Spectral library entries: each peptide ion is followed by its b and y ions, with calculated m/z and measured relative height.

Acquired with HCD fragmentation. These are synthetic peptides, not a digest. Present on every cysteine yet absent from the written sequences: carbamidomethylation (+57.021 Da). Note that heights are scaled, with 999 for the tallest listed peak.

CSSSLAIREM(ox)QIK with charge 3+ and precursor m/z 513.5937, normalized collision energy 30
[
m=147.113;h=178 [y1]
m=248.070;h=139 [b2]
m=260.197;h=18 [y2]
m=335.102;h=17 [b3]
m=467.263;h=90 [y7++]
m=502.781;h=274 [y8++]
m=559.324;h=222 [y9++]
m=602.840;h=390 [y10++]
m=646.356;h=999 [y11++]
m=689.872;h=629 [y12++]
]

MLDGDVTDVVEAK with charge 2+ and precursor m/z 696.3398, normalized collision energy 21
[
m=147.113;h=41 [y1]
m=218.150;h=80 [y2]
m=245.132;h=614 [b2]
m=347.193;h=118 [y3]
m=360.159;h=216 [b3]
m=417.180;h=49 [b4]
m=446.261;h=87 [y4]
m=532.207;h=188 [b5]
m=545.329;h=44 [y5]
m=574.278;h=42 [y11++]
m=630.820;h=172 [y12++]
m=631.276;h=159 [b6]
m=660.356;h=115 [y6]
m=732.323;h=31 [b7]
m=761.404;h=434 [y7]
m=847.350;h=28 [b8]
m=860.472;h=194 [y8]
m=946.419;h=38 [b9]
m=975.499;h=92 [y9]
m=1032.521;h=260 [y10]
m=1045.487;h=41 [b10]
m=1147.548;h=999 [y11]
m=1174.530;h=36 [b11]
m=1245.567;h=17 [b12]
m=1260.632;h=82 [y12]
]

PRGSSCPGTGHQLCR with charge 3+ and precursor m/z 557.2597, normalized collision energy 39
[
m=175.119;h=651 [y1]
m=323.142;h=197 [b6++]
m=357.179;h=212 [y5++]
m=448.234;h=260 [y3]
m=513.251;h=239 [y9++]
m=576.292;h=999 [y4]
m=645.277;h=268 [b6]
m=713.351;h=180 [y5]
m=770.373;h=756 [y6]
m=871.420;h=302 [y7]
m=928.442;h=278 [y8]
m=957.421;h=202 [b10]
m=1025.495;h=208 [y9]
]

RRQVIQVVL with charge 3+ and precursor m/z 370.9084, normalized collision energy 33
[
m=132.102;h=425 [y1]
m=221.138;h=17 [b3++]
m=231.170;h=29 [y2]
m=270.672;h=51 [b4++]
m=327.214;h=160 [b5++]
m=391.243;h=999 [b6++]
m=440.777;h=110 [b7++]
m=571.381;h=877 [y5]
m=653.421;h=34 [b5]
m=781.479;h=99 [b6]
]